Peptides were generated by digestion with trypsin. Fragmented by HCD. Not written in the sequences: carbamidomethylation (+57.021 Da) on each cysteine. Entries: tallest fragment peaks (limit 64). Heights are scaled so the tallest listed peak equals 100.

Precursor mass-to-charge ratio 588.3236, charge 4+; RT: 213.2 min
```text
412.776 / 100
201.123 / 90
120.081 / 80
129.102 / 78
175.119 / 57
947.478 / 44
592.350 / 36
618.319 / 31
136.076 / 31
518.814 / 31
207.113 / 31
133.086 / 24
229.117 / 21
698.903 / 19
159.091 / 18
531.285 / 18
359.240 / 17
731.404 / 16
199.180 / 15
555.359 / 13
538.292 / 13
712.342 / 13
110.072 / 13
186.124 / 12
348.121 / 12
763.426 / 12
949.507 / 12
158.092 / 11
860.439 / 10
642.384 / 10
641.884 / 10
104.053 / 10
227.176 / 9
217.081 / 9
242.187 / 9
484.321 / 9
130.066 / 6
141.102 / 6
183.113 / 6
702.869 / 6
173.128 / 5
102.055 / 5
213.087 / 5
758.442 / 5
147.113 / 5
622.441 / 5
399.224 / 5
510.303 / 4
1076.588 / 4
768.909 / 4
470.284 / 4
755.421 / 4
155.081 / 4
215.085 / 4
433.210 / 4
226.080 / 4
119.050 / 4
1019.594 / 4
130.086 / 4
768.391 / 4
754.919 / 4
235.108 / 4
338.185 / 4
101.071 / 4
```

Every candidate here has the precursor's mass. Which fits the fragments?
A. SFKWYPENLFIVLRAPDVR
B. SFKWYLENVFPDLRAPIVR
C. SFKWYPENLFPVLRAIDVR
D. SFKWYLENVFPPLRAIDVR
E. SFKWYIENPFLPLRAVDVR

B. In terms of matched b and y ions, the counts are 3 for A, 12 for B, 3 for C, 9 for D and 6 for E.

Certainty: confident
Ions assigned: 175.119 -> y1; 484.321 -> y4; 555.359 -> y5; 412.776 -> y7++; 470.284 -> y8++; 518.814 -> y9++; 592.350 -> y10++; 641.884 -> y11++; 698.903 -> y12++; 763.426 -> y13++; 235.108 -> b2; 712.342 -> b5; 158.092 -> y1-NH3; 1019.594 -> y9-NH3; 510.303 -> y9-NH3++; 754.919 -> y13-NH3++; 207.113 -> a2; 201.123 -> DL-CO internal; 213.087 -> PD internal; 229.117 -> DL internal; 102.055 -> imm E; 120.081 -> imm F; 136.076 -> imm Y; 159.091 -> imm W; 642.384 -> y11++ isotope; 755.421 -> y13-NH3++ isotope